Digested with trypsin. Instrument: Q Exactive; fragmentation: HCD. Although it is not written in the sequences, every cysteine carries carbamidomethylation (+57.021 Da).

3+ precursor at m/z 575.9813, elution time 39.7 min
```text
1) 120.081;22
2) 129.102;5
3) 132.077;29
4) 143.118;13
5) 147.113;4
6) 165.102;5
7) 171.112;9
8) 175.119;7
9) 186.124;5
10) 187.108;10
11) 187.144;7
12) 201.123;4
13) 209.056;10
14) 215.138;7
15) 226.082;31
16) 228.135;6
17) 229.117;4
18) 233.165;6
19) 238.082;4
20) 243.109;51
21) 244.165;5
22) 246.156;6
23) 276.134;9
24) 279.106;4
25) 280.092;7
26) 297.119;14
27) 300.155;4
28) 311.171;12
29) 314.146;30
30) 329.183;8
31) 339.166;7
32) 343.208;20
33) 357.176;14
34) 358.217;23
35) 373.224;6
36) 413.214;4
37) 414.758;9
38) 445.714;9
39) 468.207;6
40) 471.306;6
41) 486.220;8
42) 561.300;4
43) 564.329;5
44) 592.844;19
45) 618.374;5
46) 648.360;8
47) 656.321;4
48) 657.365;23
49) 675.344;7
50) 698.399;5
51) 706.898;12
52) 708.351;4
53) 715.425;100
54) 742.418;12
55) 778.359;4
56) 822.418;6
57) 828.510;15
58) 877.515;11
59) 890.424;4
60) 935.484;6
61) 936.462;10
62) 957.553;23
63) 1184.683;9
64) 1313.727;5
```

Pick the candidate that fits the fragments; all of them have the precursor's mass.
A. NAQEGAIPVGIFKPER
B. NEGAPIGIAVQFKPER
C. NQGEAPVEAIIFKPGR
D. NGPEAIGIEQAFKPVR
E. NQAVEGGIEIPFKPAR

Option E.

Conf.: 0.99
Assigned peaks: Imm-F = 120.081 | int(AV-CO) = 143.118 | int(AV) = 171.112 | y1 = 175.119 | int(VE-CO) = 201.123 | b2-NH3 = 226.082 | int(GGI) = 228.135 | int(VE) = 229.117 | b2 = 243.109 | y2 = 246.156 | b3-NH3 = 297.119 | int(AVE) = 300.155 | b3 = 314.146 | y3 = 343.208 | int(AVEG) = 357.176 | y6++ = 358.217 | int(PFK) = 373.224 | b4 = 413.214 | y7++ = 414.758 | y4 = 471.306 | y10++ = 564.329 | y11++ = 592.844 | y5 = 618.374 | y12-H2O++ = 648.360 | y12++ = 657.365 | y6-NH3 = 698.399 | y13++ = 706.898 | y6 = 715.425 | y14++ = 742.418 | y7 = 828.510 | y8 = 957.553 | y11 = 1184.683 | y12 = 1313.727